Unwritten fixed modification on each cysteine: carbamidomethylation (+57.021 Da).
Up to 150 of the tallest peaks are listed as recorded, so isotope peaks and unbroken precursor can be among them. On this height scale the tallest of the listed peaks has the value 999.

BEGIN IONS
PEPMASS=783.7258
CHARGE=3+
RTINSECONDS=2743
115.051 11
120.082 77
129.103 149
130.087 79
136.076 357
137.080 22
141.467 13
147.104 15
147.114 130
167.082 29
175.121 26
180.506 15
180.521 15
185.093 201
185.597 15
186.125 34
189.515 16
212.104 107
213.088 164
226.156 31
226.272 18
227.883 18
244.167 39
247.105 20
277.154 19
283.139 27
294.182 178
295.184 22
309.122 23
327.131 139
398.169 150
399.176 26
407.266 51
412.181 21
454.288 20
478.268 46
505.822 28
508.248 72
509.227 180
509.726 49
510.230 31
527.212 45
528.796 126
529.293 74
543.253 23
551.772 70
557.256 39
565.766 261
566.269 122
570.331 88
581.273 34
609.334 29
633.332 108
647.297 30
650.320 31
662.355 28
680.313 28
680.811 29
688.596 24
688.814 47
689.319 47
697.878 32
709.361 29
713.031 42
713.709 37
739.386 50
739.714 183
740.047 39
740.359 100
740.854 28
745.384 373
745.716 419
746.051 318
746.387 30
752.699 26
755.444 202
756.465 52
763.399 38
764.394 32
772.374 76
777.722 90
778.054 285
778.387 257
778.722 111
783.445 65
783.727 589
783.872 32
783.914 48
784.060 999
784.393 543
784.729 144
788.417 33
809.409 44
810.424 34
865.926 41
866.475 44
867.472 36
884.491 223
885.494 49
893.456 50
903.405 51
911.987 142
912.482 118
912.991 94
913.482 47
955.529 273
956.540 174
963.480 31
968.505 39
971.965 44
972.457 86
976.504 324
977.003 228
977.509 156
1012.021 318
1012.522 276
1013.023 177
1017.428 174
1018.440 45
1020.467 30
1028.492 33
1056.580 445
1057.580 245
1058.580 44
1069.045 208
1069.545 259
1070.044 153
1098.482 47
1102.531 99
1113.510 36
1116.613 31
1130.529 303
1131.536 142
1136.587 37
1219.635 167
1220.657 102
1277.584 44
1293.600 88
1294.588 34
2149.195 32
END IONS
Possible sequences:
1. DPNAEGRYNLYTAEGKYIFK [almost certain, 99%]
Modifications: none
Calculated monoisotopic mass: 2348.1437 Da
Precursor error: +5.0 ppm
Intensity explained: 84%
Cleavages seen: 16 of 19
From protein: Activating signal cointegrator 1 complex subunit 1 (ASCC1, Q8N9N2)
Location: 316-335
Species: Homo sapiens
Residues the ladder does not order: G6-Y8, G15-K16
Labelled peaks:
mz,ion
147.114,y1 +K
294.182,y2 +F
407.266,y3 +I
570.331,y4 +Y
755.444,y6 +GK
884.491,y7 +E
955.529,y8 +A
478.268,y8++
1056.580,y9 +T
528.796,y9++
1219.635,y10 +Y
911.987,y15++
976.504,y16++ +E
1012.021,y17++ +A
1069.045,y18++ +N
713.031,y18+++
745.384,y19+++ +P
213.088,b2 +DP
327.131,b3 +N
398.169,b4 +A
527.212,b5 +E
903.405,b8 +GRY
1017.428,b9 +N
509.227,b9++
1130.529,b10 +L
565.766,b10++
1293.600,b11 +Y
647.297,b11++
971.965,b17++
1028.492,b18++ +I
129.103,y1-H2O
130.087,y1-NH3
277.154,y2-NH3
866.475,y7-H2O
309.122,b3-H2O
1113.510,b10-NH3
557.256,b10-NH3++
688.814,b12-H2O++
689.319,b12-NH3++
185.093,a2
1102.531,a10
777.722,prec-H2O+++
778.054,prec-NH3+++
783.727,prec+++
186.125,int(GK)
212.104,int(PN)
283.139,int(PNA)
412.181,int(PNAE)
120.082,F immonium
136.076,Y immonium
137.080,Y immonium isotope
295.184,y2 isotope
509.726,b9++ isotope
510.230,b9++ 2nd isotope
529.293,y9++ isotope
566.269,b10++ isotope
745.716,y19+++ isotope
746.051,y19+++ 2nd isotope
746.387,y19+++ 3rd isotope
778.387,prec-NH3+++ isotope
778.722,prec-NH3+++ 2nd isotope
784.060,prec+++ isotope
784.393,prec+++ 2nd isotope
784.729,prec+++ 3rd isotope
867.472,y7-H2O isotope
885.494,y7 isotope
912.482,y15++ isotope
912.991,y15++ 2nd isotope
956.540,y8 isotope
977.003,y16++ isotope
977.509,y16++ 2nd isotope
1012.522,y17++ isotope
1013.023,y17++ 2nd isotope
1018.440,b9 isotope
1057.580,y9 isotope
1058.580,y9 2nd isotope
1069.545,y18++ isotope
1070.044,y18++ 2nd isotope
1131.536,b10 isotope

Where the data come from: Material from Homo sapiens was analysed. Proteolysis was carried out with trypsin. Fragmentation = HCD.